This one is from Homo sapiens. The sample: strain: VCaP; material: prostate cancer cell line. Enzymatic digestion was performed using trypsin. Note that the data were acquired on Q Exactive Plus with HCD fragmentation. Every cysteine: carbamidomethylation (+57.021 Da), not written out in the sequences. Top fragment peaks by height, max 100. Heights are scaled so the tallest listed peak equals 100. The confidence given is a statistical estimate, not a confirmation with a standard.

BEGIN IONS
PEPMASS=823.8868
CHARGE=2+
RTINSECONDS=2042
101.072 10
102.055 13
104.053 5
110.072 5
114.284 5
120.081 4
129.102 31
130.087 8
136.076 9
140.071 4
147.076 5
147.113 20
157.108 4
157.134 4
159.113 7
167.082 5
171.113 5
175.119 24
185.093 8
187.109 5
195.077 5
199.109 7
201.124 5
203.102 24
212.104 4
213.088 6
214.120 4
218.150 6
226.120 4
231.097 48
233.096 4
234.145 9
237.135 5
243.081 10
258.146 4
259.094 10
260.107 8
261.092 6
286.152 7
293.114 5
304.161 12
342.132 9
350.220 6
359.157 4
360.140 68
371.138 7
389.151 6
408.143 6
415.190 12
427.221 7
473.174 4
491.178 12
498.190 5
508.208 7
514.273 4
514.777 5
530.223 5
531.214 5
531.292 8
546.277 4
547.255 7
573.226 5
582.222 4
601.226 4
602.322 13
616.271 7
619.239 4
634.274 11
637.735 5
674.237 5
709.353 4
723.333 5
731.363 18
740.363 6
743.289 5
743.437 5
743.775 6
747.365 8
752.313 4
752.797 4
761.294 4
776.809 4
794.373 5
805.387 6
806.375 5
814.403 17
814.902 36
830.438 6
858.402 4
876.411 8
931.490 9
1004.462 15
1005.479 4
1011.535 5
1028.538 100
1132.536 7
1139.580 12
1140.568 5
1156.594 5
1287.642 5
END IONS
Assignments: 147.113 y1 +K; 218.150 y2 +A; 531.292 y5 +NQA; 602.322 y6 +A; 731.363 y7 +E; 830.438 y8 +V; 931.490 y9 +T; 1028.538 y10 +P; 514.777 y10²⁺; 1156.594 y11 +Q; 1287.642 y12 +M; 231.097 b2 +TE; 360.140 b3 +E; 491.178 b4 +M; 619.239 b5 +Q; 129.102 y1-H2O; 130.087 y1-NH3; 201.124 y2-NH3; 1139.580 y11-NH3; 213.088 b2-H2O; 342.132 b3-H2O; 473.174 b4-H2O; 601.226 b5-H2O; 203.102 a2; 171.113 internal PT-CO; 199.109 internal PT; 226.120 internal QP; 233.096 internal EM-CO; 243.081 internal EM-H2O; 259.094 internal EE; 260.107 internal MQ; 261.092 internal EM; 371.138 internal EMQ-H2O; 389.151 internal EMQ; 427.221 internal PTVE; 101.072 immonium Q; 102.055 immonium E; 104.053 immonium M
Call: TEEMQPTVEANQAAK
Est. probability: 99%
PTMs: none | Error: -1.6 ppm | Matched intensity: 56% | Source protein: Intermembrane lipid transfer protein VPS13B (VPS13B, Q7Z7G8) | Location: 1561-1575 | Residues whose order the peaks leave open: T1-E2, N11-A13